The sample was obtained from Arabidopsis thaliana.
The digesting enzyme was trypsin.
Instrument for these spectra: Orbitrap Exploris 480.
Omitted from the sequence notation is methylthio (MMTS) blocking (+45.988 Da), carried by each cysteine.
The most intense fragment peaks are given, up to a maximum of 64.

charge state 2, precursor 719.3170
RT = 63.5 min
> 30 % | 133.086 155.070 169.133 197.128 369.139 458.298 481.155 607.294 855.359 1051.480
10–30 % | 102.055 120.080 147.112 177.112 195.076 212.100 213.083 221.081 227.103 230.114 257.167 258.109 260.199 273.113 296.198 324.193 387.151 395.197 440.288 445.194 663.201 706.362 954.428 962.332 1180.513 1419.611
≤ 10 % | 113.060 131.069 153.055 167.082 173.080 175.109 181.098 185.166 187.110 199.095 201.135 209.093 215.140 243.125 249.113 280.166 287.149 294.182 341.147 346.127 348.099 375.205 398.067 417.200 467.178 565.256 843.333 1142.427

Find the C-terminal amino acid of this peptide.
Lysine (K).

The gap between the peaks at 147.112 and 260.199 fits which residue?
Gap of 113.087 observed, consistent with residue mass 113.084 for leucine or isoleucine (L/I).

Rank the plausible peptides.
#1 QEEPVCVCPTLK (prob. 99%)

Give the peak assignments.
147.112 is y1, 260.199 is y2, 458.298 is y4, 607.294 is y5, 706.362 is y6, 855.359 is y7, 954.428 is y8, 1051.480 is y9, 1180.513 is y10, 258.109 is b2, 387.151 is b3, 440.288 is y4-H2O, 369.139 is b3-H2O, 467.178 is b4-NH3, 565.256 is b5-H2O, 962.332 is b8-H2O, 230.114 is a2, 169.133 is int PV-CO, 197.128 is int PV, 209.093 is int EP-H2O, 215.140 is int TL, 227.103 is int EP, 346.127 is int PVC, 398.067 is int CVC, 445.194 is int PVCV, 102.055 is imm(E)